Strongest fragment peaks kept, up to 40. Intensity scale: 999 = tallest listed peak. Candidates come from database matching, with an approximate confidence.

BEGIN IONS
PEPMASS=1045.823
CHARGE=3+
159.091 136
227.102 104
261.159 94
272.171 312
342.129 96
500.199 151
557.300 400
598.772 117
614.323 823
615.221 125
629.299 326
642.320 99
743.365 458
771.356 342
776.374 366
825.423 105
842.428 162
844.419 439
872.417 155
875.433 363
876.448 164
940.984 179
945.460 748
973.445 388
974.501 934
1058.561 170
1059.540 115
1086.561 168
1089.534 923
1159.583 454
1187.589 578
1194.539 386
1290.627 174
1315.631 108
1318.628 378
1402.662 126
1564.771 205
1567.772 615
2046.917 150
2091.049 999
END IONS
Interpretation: KQDAWFVVDPESGETQMT[Formyl]LTTEGPSTPR [0.70]; else KQDAWFVVDPESGET[Formyl]QMTLTTEGPSTPR [0.10]; else something else [0.20]
The doubt is over which residue is modified.
Labelled peaks for the first candidate:
b8 974.501
b9 1089.534
y6 614.323
y9 945.460
y11 1187.589
y7 743.365
y8 844.419
y5 557.300
y12 1318.628
b6 776.374
b7 875.433
b5 629.299
y2 272.171
y10 1058.561
internal PESGE 500.199
y19 2046.917
imm W 159.091
b12 1402.662
b11 1315.631
internal PE 227.102
internal DPE 342.129

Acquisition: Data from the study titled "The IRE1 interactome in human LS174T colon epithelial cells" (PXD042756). Sample source (organism): Homo sapiens. Conditions of this sample: strain: LS174T; material: colon epithelial cell line. Digestion: trypsin. The mass spectrometer used for acquisition was Q Exactive. Multiply charged fragments may be listed at their singly charged m/z, since the data were charge-deconvoluted.